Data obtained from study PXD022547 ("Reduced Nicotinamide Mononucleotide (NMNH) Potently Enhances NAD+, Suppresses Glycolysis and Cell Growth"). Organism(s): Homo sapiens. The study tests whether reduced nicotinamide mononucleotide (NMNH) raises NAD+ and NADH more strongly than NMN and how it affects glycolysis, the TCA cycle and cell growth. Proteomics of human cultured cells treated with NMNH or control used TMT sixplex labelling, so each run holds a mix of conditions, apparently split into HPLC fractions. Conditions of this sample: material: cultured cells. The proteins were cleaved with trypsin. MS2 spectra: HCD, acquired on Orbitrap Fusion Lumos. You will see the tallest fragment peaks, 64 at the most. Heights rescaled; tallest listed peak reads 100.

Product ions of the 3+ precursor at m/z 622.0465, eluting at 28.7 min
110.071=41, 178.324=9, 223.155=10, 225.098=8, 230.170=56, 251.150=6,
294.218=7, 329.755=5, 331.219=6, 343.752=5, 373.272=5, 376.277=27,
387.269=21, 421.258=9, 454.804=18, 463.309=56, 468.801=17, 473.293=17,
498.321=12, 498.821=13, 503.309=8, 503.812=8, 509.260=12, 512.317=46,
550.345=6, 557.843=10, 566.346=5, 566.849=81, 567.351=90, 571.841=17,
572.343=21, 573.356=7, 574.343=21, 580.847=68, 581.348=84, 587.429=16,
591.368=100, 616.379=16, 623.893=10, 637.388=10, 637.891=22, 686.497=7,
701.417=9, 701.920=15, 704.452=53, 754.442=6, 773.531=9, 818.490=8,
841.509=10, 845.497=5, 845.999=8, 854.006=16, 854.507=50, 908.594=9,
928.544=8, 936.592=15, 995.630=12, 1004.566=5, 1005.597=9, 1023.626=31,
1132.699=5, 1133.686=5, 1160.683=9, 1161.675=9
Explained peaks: 376.277 y1 +K(tmt), 463.309 y2 +S, 591.368 y3 +Q, 704.452 y4 +I, 841.509 y5 +H, 421.258 y5 2+, 928.544 y6 +S, 587.429 b1 +(tmt)-K(tmt), 294.218 b1 2+, 686.497 b2 +V, 343.752 b2 2+, 773.531 b3 +S, 387.269 b3 2+, 936.592 b4 +Y, 468.801 b4 2+, 1023.626 b5 +S, 512.317 b5 2+, 1160.683 b6 +H, 580.847 b6 2+, 637.388 b7 2+ +I, 701.417 b8 2+ +Q, 223.155 y2-H2O 2+, 573.356 y3-H2O, 574.343 y3-NH3, 503.309 b5-H2O 2+, 571.841 b6-H2O 2+, 908.594 a4, 995.630 a5, 225.098 int SH, 251.150 int HI, 110.071 imm(H), 230.170 tag ion, 503.812 b5-H2O 2+ isotope, 572.343 b6-H2O 2+ isotope, 581.348 b6 2+ isotope, 701.920 b8 2+ isotope
Match: (tmt)-K(tmt)VSYSHIQSK(tmt) - confident
Modifications: a TMT 6/10/11-plex tag on the N-terminus, a TMT 6/10/11-plex tag on K1 and a TMT 6/10/11-plex tag on K10 | Theoretical neutral mass: 1863.1187 Da | Precursor error: -0.5 ppm | Intensity explained: 65% | Source protein: Microtubule-associated protein 4 (MAP4, P27816)